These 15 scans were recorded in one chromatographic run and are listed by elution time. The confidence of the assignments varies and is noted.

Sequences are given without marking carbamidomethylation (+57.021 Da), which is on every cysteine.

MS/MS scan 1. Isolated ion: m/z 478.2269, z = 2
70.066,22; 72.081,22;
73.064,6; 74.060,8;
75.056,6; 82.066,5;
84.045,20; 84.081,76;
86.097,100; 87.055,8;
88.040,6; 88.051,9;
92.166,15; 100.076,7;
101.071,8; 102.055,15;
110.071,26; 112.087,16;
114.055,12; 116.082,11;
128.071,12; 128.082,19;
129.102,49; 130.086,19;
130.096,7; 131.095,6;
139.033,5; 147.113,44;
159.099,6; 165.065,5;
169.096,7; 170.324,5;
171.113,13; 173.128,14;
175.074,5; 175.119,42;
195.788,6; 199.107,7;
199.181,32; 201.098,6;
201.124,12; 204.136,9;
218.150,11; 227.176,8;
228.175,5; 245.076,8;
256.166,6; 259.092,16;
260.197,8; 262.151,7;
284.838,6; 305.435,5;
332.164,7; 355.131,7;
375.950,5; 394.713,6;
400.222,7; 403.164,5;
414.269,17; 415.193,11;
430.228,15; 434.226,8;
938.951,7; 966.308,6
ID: not identified
Observed mass: 954.439 Da

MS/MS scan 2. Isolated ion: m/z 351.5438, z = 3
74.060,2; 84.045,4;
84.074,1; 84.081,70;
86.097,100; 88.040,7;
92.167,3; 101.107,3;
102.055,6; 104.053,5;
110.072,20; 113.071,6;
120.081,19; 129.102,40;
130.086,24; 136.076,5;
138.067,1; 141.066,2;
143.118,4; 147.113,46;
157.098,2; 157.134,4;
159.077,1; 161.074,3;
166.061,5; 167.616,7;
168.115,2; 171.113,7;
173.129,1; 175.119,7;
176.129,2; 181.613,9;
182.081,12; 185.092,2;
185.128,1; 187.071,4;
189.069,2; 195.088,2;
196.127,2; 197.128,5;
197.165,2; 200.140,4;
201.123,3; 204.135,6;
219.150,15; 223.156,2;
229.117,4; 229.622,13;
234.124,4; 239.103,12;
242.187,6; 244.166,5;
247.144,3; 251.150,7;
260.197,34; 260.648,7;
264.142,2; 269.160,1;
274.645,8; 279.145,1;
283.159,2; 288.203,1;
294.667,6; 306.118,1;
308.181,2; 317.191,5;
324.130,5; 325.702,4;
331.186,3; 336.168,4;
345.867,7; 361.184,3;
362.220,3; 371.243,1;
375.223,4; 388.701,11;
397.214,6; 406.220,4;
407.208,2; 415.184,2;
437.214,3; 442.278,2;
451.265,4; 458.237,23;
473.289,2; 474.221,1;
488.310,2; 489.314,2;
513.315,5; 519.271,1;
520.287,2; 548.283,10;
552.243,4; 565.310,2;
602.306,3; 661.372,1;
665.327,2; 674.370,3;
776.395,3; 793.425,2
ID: KIHGEIDIK 99%
Modified residues: none
Share of listed intensity explained: 64%
Observed mass: 1051.610 Da
Assignments:
y1^2	74.060
E-H2O immonium	84.045
K-NH3 immonium	84.081
L/I immonium	86.097
D immonium	88.040
a1	101.107
E immonium	102.055
H immonium	110.072
y1-H2O	129.102
y1-NH3	130.086
y1	147.113
int GE-CO	159.077
b3-NH3^2	181.613
int GE	187.071
int HG	195.088
int ID-CO	201.123
int IH-CO	223.156
int ID	229.117
b2	242.187
int IH	251.150
y2	260.197
b5-NH3^2	274.645
b5^2	283.159
int HGE-H2O	306.118
int HGE	324.130
b6-NH3^2	331.186
parent-NH3^3	345.867
b3-NH3	362.220
y3	375.223
b7-NH3^2	388.701
b7^2	397.214
y7^2	406.220
int GEID	415.184
int IHGE	437.214
y4	488.310
b5-NH3	548.283
b5	565.310
b6-NH3	661.372
y6	674.370
b7-NH3	776.395
b7	793.425

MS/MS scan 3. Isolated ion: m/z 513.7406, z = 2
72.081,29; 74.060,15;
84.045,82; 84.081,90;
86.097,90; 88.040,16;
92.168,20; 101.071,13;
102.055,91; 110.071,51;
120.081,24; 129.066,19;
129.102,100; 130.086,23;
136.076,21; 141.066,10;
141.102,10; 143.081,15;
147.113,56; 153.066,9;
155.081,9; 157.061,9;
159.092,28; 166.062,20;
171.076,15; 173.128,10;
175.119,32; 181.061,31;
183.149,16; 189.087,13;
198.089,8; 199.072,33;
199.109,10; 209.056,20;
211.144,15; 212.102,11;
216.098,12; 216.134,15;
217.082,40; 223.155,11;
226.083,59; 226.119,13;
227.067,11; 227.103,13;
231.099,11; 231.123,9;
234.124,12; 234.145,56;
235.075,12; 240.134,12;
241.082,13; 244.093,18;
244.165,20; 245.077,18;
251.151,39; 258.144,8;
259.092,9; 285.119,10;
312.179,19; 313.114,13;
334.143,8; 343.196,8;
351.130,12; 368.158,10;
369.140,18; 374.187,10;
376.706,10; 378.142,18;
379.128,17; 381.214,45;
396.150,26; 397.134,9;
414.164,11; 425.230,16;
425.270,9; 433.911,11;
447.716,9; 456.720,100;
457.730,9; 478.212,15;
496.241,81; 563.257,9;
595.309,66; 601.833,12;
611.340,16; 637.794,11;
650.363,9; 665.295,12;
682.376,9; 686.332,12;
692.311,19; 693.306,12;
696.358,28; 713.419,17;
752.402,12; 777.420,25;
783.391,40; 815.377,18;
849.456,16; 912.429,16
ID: ENSTVDFSK 99%
Modified residues: none
Share of listed intensity explained: 42%
Observed mass: 1025.467 Da
Assignments:
V immonium	72.081
T immonium	74.060
E-H2O immonium	84.045
K-NH3 immonium	84.081
D immonium	88.040
a1	102.055
F immonium	120.081
y1-H2O	129.102
y1-NH3	130.086
y1	147.113
a2	216.098
y2-H2O	216.134
b2-H2O	226.083
b2-NH3	227.067
y2	234.145
b2	244.093
b3-H2O	313.114
y3	381.214
b4-H2O	414.164
y4	496.241
y5	595.309
y6	696.358
y7	783.391

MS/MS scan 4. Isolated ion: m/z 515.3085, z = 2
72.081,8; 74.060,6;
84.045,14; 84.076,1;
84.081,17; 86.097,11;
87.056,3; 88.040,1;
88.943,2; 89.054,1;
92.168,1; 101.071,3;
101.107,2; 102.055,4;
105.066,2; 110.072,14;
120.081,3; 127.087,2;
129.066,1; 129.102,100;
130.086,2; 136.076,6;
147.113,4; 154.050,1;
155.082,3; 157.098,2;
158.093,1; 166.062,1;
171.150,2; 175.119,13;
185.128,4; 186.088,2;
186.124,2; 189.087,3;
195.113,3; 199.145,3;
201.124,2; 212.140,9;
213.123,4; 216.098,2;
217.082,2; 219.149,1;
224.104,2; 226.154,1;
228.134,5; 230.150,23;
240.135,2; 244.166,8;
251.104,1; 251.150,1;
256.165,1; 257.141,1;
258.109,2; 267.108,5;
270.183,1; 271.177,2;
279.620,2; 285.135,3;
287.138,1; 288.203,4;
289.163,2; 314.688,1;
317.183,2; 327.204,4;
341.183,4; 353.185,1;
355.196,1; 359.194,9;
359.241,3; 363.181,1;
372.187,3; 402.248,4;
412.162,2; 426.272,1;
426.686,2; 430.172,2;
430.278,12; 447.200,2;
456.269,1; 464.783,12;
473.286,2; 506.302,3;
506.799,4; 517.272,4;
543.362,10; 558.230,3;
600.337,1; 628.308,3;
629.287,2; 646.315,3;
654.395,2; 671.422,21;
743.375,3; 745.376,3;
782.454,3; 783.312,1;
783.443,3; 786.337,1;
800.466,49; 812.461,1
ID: TKEQLAALR 99%
Modified residues: none
Share of listed intensity explained: 47%
Observed mass: 1028.602 Da
Assignments:
a1	74.060
E-H2O immonium	84.045
K-NH3 immonium	84.081
L/I immonium	86.097
Q immonium	101.071
K immonium	101.107
E immonium	102.055
y1-NH3	158.093
y1	175.119
b2-H2O	212.140
b2-NH3	213.123
b2	230.150
int LAA	256.165
y2-NH3	271.177
y2	288.203
b3-H2O	341.183
b3	359.194
y3	359.241
y4	430.278
y8-NH3^2	456.269
y8^2	464.783
parent-H2O^2	506.302
y5	543.362
b5	600.337
y6-NH3	654.395
y6	671.422
y7-H2O	782.454
y7-NH3	783.443
y7	800.466

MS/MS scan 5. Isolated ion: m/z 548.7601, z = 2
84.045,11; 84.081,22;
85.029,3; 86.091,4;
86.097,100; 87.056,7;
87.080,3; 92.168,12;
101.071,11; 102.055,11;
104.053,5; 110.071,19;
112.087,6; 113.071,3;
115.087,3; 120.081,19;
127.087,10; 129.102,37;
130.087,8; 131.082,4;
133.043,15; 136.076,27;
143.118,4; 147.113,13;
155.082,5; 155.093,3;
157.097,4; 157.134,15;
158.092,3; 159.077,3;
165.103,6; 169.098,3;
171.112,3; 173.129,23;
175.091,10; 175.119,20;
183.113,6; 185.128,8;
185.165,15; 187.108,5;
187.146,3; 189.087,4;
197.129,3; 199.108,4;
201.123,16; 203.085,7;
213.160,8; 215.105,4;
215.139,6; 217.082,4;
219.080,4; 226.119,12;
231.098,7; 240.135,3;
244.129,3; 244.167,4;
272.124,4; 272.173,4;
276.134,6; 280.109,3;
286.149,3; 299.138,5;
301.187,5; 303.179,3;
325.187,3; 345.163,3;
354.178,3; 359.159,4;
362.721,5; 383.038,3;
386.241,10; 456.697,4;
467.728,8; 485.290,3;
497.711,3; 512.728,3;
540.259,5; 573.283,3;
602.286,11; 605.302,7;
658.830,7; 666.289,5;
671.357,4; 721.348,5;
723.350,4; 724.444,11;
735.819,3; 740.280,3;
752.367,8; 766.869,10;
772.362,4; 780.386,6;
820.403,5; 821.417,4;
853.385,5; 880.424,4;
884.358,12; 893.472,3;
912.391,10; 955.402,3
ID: ALCFSSQQR 90%
Modified residues: only the fixed ones
Share of listed intensity explained: 32%
Observed mass: 1095.506 Da
Assignments:
Q-NH3 immonium	84.045
L/I immonium	86.097
Q immonium	101.071
R-NH3 immonium	112.087
F immonium	120.081
C(cam) immonium	133.043
a2	157.134
y1-NH3	158.092
y1	175.119
b2	185.128
y2-NH3	286.149
y2	303.179
b3	345.163
y7^2	456.697
parent-NH3^2	540.259
y5	605.302
b6	666.289
y6	752.367
y7	912.391

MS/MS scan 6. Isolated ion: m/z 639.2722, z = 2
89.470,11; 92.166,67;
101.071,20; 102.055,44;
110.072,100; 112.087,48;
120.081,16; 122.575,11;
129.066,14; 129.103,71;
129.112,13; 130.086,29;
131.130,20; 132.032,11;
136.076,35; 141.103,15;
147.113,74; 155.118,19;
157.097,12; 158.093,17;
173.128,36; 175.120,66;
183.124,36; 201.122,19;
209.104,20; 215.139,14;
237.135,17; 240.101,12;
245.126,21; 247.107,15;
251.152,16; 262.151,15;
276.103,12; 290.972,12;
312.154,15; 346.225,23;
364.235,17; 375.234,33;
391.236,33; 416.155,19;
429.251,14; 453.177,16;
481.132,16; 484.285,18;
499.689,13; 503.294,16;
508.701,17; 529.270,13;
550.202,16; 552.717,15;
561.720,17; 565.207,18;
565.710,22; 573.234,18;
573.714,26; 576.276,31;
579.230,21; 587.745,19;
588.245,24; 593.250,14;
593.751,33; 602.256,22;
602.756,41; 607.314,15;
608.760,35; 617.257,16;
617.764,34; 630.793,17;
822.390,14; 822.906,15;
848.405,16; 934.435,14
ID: unidentified
Observed mass: 1276.530 Da

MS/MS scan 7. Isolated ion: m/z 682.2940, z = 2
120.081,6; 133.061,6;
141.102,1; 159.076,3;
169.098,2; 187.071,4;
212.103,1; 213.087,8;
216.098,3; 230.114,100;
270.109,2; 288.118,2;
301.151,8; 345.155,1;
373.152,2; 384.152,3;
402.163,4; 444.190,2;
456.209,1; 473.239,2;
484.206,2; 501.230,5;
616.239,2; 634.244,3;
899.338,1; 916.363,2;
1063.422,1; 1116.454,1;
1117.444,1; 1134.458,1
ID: no confident match
Observed mass: 1362.573 Da

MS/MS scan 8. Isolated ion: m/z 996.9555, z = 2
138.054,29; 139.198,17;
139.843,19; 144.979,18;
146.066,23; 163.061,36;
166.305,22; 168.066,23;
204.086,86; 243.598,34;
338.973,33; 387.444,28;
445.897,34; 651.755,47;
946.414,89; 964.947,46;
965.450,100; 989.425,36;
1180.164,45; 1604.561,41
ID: none found
Observed mass: 1991.896 Da

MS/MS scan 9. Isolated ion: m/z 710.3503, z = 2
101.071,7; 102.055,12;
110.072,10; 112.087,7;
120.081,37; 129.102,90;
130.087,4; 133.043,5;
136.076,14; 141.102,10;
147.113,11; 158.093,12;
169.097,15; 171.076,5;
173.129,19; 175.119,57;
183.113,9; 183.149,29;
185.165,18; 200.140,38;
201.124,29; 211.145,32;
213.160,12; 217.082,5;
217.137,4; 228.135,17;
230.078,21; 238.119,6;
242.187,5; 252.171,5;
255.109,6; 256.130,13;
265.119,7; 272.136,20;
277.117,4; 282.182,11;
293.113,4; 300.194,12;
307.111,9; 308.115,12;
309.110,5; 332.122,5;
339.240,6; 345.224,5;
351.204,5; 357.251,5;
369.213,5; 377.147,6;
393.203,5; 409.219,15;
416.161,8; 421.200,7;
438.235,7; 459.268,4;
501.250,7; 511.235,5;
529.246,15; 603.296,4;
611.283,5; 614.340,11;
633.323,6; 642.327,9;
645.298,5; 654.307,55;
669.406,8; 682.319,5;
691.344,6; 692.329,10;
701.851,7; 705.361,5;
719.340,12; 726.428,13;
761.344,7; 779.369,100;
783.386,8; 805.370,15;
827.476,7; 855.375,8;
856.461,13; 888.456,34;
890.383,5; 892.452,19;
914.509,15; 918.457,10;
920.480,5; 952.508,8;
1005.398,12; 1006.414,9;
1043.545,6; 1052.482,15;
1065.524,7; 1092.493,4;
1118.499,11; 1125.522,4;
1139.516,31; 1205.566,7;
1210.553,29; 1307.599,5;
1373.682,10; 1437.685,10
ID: DNFESTGPLANVR 90%
Modified residues: none
Share of listed intensity explained: 15%
Observed mass: 1418.686 Da
Assignments:
E immonium	102.055
R-NH3 immonium	112.087
F immonium	120.081
y1-NH3	158.093
y1	175.119
b2	230.078
b3	377.147
y4	459.268
y6	669.406
y7	726.428
y8	827.476
y9	914.509
y10	1043.545
Looks chimeric with: NLKPIKPM(ox)QFLGDEETVR, charge 3, m/z 711.05; its peaks: b2 228.135, y5 633.323, y7 805.370, y8 918.457, y9 1065.524

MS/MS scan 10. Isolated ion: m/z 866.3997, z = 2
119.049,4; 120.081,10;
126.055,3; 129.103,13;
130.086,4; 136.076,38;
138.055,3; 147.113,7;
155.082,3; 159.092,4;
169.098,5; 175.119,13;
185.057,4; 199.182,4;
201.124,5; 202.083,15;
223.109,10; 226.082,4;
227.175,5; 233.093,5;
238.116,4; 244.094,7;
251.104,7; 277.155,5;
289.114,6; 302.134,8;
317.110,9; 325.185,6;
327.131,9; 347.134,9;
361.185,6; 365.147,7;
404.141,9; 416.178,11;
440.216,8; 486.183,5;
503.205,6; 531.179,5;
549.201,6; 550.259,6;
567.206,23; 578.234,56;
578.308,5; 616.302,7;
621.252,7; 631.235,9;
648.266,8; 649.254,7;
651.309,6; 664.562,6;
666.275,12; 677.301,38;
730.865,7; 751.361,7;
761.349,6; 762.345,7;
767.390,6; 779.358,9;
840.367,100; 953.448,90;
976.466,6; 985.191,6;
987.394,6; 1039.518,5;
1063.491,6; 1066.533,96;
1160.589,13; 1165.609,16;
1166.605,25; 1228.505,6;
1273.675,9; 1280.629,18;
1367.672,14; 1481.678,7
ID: YSNSDVIIYVGCGER 90%
Modified residues: only the fixed ones
Share of listed intensity explained: 73%
Observed mass: 1730.785 Da
Assignments:
Y immonium	136.076
y1	175.119
int II-CO	199.182
int SN	202.083
a2	223.109
int II	227.175
b2-H2O	233.093
b2	251.104
int IY	277.155
int SNS	289.114
int SDV	302.134
int NSD	317.110
b3-H2O	347.134
y3	361.185
b3	365.147
int SNSD	404.141
int NSDV	416.178
y4-H2O	503.205
b5-H2O	549.201
b5	567.206
y5	578.234
b6-H2O	648.266
b6-NH3	649.254
b6	666.275
y6	677.301
a7	751.361
b7-H2O	761.349
b7-NH3	762.345
b7	779.358
y7	840.367
y8	953.448
y9	1066.533
y10	1165.609
y11	1280.629
y12	1367.672

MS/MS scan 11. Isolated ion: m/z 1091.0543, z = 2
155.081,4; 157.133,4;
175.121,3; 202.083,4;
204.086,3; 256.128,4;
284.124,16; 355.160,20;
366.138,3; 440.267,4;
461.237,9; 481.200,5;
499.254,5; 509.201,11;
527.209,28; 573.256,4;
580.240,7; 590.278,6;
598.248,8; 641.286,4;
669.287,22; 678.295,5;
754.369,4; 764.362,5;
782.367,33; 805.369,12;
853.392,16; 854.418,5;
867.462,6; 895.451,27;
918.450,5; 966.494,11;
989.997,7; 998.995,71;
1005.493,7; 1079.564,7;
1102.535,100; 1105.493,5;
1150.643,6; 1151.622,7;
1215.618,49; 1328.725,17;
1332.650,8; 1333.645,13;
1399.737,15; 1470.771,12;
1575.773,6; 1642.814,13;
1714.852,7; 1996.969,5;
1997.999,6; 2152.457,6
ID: AIPGEAGDAAILPSLSQEGQEK 99%
Modified residues: none
Share of listed intensity explained: 72%
Observed mass: 2180.094 Da
Assignments:
int PG	155.081
a2	157.133
int PGE	284.124
int PGEA	355.160
y4	461.237
int PGEAGD	527.209
y5-NH3	573.256
y5	590.278
a9	754.369
b9-H2O	764.362
b9	782.367
y7	805.369
b10	853.392
y8	918.450
b11	966.494
y20-H2O^2	989.997
y20^2	998.995
y9	1005.493
b12	1079.564
y10	1102.535
y11	1215.618
y12	1328.725
y13	1399.737
y14	1470.771
y16	1642.814
y20	1996.969

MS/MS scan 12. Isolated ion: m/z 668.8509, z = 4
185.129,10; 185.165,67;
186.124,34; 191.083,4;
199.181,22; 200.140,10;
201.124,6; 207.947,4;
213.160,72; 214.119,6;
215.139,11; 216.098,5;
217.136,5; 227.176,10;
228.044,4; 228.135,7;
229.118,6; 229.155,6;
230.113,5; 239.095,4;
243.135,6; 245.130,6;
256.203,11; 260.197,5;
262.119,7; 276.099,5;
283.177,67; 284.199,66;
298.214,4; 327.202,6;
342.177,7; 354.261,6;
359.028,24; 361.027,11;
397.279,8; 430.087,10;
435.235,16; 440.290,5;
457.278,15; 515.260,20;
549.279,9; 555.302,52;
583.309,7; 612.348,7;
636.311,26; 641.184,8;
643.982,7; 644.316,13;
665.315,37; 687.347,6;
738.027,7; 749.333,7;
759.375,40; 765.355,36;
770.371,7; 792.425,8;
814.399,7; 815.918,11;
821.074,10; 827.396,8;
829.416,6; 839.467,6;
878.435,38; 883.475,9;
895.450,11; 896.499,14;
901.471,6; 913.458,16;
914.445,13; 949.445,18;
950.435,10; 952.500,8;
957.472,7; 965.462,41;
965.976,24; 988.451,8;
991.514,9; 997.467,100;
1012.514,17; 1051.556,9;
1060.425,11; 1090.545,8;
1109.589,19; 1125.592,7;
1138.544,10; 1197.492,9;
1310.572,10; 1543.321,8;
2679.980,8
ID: VLALPGKPPFLTQLHSCFQTM(ox)DR 90%
Modified residues: oxidation on M21
Share of listed intensity explained: 39%
Observed mass: 2671.374 Da
Assignments:
a2	185.165
b2	213.160
a3	256.203
int PGK	283.177
b3	284.199
int LAL	298.214
b4	397.279
y16^3	665.315
y19^3	759.375
y16-H2O^2	988.451
y16^2	997.467
y8	1060.425
b20-H2O^2	1109.589
y19^2	1138.544
y9	1197.492
y10	1310.572

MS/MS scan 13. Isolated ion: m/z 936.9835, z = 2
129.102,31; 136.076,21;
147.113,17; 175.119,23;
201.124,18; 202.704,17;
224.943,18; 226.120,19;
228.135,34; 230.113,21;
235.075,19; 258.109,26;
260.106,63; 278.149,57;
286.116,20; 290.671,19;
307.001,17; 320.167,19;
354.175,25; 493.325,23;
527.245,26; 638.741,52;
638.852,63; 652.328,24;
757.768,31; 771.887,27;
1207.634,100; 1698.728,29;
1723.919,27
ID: no peptide assigned
Observed mass: 1871.952 Da

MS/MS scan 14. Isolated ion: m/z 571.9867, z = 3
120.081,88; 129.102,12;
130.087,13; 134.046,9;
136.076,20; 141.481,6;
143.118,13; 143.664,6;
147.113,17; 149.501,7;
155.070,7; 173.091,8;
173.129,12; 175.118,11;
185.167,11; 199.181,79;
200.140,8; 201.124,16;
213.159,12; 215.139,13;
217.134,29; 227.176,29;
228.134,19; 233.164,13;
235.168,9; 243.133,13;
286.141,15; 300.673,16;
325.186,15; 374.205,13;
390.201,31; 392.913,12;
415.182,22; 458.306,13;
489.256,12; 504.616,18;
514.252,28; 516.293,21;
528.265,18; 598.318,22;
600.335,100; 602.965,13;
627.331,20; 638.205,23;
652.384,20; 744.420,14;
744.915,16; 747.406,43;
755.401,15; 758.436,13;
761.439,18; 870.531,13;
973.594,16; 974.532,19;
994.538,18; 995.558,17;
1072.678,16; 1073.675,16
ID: IEGDLVLGGLFPINEK 99%
Modified residues: none
Share of listed intensity explained: 43%
Observed mass: 1712.938 Da
Assignments:
F immonium	120.081
y1-H2O	129.102
y1-NH3	130.087
y1	147.113
a2	215.139
int LGG	228.134
b2	243.133
int GDL	286.141
y5^2	300.673
int PIN	325.186
y6^2	374.205
y3	390.201
b4	415.182
b5	528.265
y5	600.335
b6	627.331
y6	747.406
y9	974.532

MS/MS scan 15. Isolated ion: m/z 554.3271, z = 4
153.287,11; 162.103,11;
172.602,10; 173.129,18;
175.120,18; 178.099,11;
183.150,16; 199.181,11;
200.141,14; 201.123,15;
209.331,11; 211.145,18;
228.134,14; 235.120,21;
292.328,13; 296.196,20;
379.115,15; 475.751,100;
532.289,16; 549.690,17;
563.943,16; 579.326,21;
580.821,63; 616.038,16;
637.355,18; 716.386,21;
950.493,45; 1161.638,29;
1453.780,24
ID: SSINILLSLLPLPHHFGTVR 90%
Modified residues: none
Share of listed intensity explained: 66%
Observed mass: 2213.279 Da
Assignments:
int SI-CO	173.129
y1	175.120
int LP-CO	183.150
int IN-CO	200.141
int SI	201.123
int LP	211.145
int IN	228.134
int PH	235.120
y8^2	475.751
y9^2	532.289
y5	579.326
y10^2	580.821
y11^2	637.355
y6	716.386
y8	950.493

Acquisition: Taxon: Mus musculus. Sample details: material: brain tryptic digest; dose: 100 ng peptide injected. The digestion used trypsin. Which instrument and fragmentation? Q Exactive and HCD.